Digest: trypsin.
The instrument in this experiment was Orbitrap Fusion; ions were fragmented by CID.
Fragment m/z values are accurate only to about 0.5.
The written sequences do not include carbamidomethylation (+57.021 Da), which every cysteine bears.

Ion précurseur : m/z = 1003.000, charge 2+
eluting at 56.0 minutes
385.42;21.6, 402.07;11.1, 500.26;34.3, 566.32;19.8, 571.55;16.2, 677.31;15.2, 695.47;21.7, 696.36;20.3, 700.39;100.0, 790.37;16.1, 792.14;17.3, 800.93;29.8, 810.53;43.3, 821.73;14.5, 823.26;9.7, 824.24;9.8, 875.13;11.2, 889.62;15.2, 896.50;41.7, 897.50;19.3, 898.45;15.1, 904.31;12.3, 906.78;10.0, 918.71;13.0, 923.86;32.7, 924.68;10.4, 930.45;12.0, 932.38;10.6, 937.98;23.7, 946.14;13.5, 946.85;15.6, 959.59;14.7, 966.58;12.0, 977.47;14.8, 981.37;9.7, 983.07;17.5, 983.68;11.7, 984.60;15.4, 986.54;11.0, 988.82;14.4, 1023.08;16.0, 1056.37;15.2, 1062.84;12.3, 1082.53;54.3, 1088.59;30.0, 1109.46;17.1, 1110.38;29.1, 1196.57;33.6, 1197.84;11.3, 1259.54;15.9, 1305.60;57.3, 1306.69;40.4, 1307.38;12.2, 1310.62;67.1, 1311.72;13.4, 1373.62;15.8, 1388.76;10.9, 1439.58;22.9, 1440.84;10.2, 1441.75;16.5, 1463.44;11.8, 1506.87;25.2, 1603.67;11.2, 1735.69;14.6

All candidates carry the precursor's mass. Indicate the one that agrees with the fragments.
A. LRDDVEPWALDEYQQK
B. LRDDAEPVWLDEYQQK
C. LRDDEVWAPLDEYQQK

LRDDAEPVWLDEYQQK, labeled B. How many b and y ions match? 11 for A, 16 for B and 11 for C.

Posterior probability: 0.99
Assignments:
y4	566.32
y5	695.47
y6	810.53
y8	1109.46
y10	1305.60
y14	1735.69
b3	385.42
b4	500.26
b5	571.55
b6	700.39
b8	896.50
b9	1082.53
b11	1310.62
b12	1439.58
y5-H2O	677.31
y13-NH3	1603.67
b8 13C	897.50
y10 13C	1306.69
b11 13C	1311.72